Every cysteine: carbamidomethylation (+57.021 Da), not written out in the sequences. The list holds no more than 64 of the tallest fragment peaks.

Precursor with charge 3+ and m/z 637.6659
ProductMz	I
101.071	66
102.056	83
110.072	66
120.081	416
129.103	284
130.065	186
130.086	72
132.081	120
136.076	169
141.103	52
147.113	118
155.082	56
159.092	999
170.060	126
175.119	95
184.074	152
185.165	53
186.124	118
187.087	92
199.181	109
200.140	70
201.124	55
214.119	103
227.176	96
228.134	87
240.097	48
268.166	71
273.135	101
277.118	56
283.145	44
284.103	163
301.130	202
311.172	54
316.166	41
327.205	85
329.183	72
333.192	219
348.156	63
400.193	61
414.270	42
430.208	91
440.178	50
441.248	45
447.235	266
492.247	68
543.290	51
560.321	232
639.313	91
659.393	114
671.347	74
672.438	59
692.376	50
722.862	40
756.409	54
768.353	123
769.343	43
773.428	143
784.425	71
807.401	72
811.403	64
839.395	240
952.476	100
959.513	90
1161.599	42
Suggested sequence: KAEYFEAIWNVINWK (99%)
Modified residues: none | Monoisotopic mass: 1909.9727 Da | Precursor error: +1.7 ppm | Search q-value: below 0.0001 | Protein: Superoxide dismutase (NCU09560, V5IKH7)
Ion assignments:
mz,ion
102.056,immonium E
120.081,immonium F
129.103,y_1-H2O
130.086,y_1-NH3
136.076,immonium Y
147.113,y_1
159.092,immonium W
186.124,int(NV-CO)
200.140,b_2
214.119,int(NV)
228.134,int(IN)
273.135,int(WN-CO)
277.118,int(FE)
301.130,int(WN)
311.172,b_3-H2O
316.166,y_2-NH3
327.205,int(NVI)
329.183,b_3
333.192,y_2
348.156,int(FEA)
430.208,y_3-NH3
441.248,int(NVIN)
447.235,y_3
492.247,b_4
543.290,y_4-NH3
560.321,y_4
639.313,b_5
659.393,y_5
756.409,y_6-NH3
768.353,b_6
773.428,y_6
811.403,a_7
839.395,b_7
952.476,b_8
959.513,y_7

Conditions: Sample: Neurospora crassa. The sample: strain: FGSC 2489; genotype: wild type; medium: Vogel's salts, pre-grown on 2% sucrose; treatment: D-galacturonic acid + L-rhamnose; dose: 1 mM each; time: 2 minute. Proteolysis was carried out with trypsin. MS/MS acquired on Q Exactive.